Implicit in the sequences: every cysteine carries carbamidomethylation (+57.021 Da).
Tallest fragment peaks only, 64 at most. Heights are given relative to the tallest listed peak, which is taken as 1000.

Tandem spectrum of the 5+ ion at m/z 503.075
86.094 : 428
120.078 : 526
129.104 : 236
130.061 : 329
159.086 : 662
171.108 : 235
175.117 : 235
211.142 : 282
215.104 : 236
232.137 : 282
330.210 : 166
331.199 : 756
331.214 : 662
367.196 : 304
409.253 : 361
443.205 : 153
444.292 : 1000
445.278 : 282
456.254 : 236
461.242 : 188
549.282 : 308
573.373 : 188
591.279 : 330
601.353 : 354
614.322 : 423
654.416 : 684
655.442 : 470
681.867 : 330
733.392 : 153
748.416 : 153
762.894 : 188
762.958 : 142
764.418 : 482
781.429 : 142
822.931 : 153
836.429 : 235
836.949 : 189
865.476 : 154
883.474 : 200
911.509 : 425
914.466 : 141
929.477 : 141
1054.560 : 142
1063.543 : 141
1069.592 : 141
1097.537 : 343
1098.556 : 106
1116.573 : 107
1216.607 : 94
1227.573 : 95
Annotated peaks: 175.12: y_1 +R, 232.14: y_2 +G, 331.21: y_3 +V, 444.29: y_4 +L, 614.32: b_6, 762.89: b_13(2+), 836.43: b_14(2+) +F, 929.48: b_15(2+) +W, 1098.56: y_18-17(2+), 601.35: int. PIRPH, 764.42: int. PIRPHY, 86.09: Imm-L/I
Assignment: AVKEEGFPIRPHYFWPLLVGR (high, 90%)
Formula: C122H179N31O27; Calculated mass: 2510.3587 Da; Matched intensity: 31%; Bond coverage: 8 of 20; Protein: Leucine-rich PPR motif-containing protein, mitochondrial (LRPPRC, P42704); Residues: 429-449; Precursor neutral mass: 2510.339 Da; Order taken from the database: A1-G6, F7-Y13, P16-L17

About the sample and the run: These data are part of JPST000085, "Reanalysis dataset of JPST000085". Species of origin: Homo sapiens. Sample details: strain: 585A1 induced pluripotent stem cell line; material: cells. The proteins were cleaved with trypsin. The data come from TripleTOF 5600.